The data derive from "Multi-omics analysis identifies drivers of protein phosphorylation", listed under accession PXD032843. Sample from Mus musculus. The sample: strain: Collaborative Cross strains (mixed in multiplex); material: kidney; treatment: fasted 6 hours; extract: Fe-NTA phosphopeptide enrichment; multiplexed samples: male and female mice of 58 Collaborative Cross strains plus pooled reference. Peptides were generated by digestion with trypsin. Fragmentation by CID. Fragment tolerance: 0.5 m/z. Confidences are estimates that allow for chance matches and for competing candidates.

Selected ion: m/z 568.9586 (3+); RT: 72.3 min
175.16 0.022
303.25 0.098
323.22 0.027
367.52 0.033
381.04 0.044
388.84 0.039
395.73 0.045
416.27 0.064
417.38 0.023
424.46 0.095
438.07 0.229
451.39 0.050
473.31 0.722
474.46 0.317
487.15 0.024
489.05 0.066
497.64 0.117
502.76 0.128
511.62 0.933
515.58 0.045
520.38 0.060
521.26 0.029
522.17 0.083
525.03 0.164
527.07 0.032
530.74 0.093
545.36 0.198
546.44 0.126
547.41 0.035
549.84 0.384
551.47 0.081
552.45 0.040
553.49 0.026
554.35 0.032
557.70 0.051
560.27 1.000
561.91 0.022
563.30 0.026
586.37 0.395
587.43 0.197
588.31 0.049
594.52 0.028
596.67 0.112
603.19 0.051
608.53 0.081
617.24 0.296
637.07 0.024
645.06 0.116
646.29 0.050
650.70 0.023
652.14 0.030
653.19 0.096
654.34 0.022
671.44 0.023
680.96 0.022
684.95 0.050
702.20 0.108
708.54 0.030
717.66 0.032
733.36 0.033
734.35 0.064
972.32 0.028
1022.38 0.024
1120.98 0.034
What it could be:
* [+304.2071]-SLS[+79.9663]ADNFIGIQR (0.75)
* [+304.2071]-S[+79.9663]LSADNFIGIQR (0.25)
Too few site-determining ions to place the modification firmly.
Protein match: Cyclin-Y-like protein 1 (Ccnyl1, D3YUJ3)
Protein positions: 350-361
Taxon: Mus musculus
Fragment annotation under the best match:
175.16,y1
303.25,y2
367.52,y6++
416.27,y3
417.38,y3 isotope
424.46,y7++
438.07,b6-H3PO4++
473.31,y4
511.62,b7-H3PO4++
551.47,b7-H2O++
560.27,b7++
586.37,y5
587.43,y5 isotope
596.67,b9-H3PO4++
617.24,b8++
653.19,b10-H3PO4++
702.20,b10++
733.36,y6
972.32,b6